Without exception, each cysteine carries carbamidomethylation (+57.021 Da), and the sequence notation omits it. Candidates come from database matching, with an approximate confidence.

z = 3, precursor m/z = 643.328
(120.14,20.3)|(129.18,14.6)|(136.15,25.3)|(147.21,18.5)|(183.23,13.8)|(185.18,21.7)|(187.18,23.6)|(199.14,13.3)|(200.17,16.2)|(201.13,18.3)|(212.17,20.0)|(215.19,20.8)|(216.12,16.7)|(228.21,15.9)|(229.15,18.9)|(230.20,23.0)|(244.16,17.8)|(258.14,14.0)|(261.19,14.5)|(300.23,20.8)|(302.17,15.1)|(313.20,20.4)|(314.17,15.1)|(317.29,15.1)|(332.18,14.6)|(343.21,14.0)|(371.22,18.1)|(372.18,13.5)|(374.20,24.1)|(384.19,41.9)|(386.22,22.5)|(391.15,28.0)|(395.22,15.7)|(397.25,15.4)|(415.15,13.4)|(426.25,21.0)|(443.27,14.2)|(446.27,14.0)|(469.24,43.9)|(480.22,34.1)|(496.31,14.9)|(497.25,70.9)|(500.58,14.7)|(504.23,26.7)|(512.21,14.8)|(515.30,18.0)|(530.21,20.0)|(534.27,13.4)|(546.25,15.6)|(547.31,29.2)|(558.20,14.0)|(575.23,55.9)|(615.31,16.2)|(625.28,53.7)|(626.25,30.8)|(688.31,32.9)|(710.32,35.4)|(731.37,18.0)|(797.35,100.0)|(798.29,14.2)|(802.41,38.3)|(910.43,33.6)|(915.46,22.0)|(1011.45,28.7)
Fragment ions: y1 +K 147.21, y3 +AV 317.29, y4 +E 446.27, y5 +T 547.31, y6 +Y 710.32, y7 +S 797.35, y8 +L 910.43, y9 +T 1011.45, b2 +NE 244.16, b3 +M(+15.99) 391.15, b4 +L 504.23, b5 +A 575.23, b6 +I 688.31, y2-NH3 229.15, y5-NH3 530.21, y9-H2O^2 497.25, b5-NH3 558.20, imm(Y) 136.15, y7 iso1 798.29
Top hit: NEM(+15.99)LAITQTLSYTEAVK (0.99)
Formula: C83H138N20O30S
Calculated monoisotopic mass: 1926.9608 Da
Source protein: Putative major capsid protein (SPN3US_0075, G5DEG8)
Protein positions: 497-513
Protein's organism: Salmonella phage
Order not fixed by the main ion series: N1-E2, T7-Q8, A15-V16

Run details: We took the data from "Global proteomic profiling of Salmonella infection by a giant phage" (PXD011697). Taxon: Salmonella phage SPN3US. Sample conditions: material: cells; medium: M9CA medium with glucose. Digestion enzyme: trypsin. Source instrument: Orbitrap Fusion Lumos. Fragment m/z values are accurate only to about 0.5.